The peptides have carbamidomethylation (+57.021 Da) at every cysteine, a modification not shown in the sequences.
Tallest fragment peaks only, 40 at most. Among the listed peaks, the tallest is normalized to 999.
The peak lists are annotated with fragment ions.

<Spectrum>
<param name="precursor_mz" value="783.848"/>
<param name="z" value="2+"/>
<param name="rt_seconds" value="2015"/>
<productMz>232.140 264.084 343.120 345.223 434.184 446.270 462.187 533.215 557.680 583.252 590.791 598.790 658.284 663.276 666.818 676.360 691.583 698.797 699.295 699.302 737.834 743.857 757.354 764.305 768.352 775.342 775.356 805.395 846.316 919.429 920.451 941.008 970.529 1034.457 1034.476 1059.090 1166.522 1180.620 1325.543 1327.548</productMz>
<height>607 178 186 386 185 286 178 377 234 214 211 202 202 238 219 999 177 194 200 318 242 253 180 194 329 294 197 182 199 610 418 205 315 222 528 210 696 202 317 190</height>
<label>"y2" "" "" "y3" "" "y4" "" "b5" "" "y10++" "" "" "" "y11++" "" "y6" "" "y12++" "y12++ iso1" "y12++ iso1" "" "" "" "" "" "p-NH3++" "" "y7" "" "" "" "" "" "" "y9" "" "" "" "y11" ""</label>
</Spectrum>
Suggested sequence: GLACMDNEETTIGR [99%]
PTMs: only the fixed ones
Chemical formula: C61H103N19O25S2
Bond coverage: 9 of 13
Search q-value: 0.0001
Protein: glycine dehydrogenase (aminomethyl-transferring) (NEF87_002433, A0ABY6HRK8)
Location: 306-319
Stretches of unproven order: G1-L2, D6-N7, E9-T10, G13-R14

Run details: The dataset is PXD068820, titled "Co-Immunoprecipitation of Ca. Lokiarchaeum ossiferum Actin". Sample species: Candidatus Lokiarchaeum ossiferum. Sample conditions: material: formaldehyde-crosslinked cell lysate; treatment: anti-Lokiactin antibody pull-down; extract: immunoprecipitation, on-bead digest. Digestion of the proteins employed trypsin. Measured on timsTOF HT.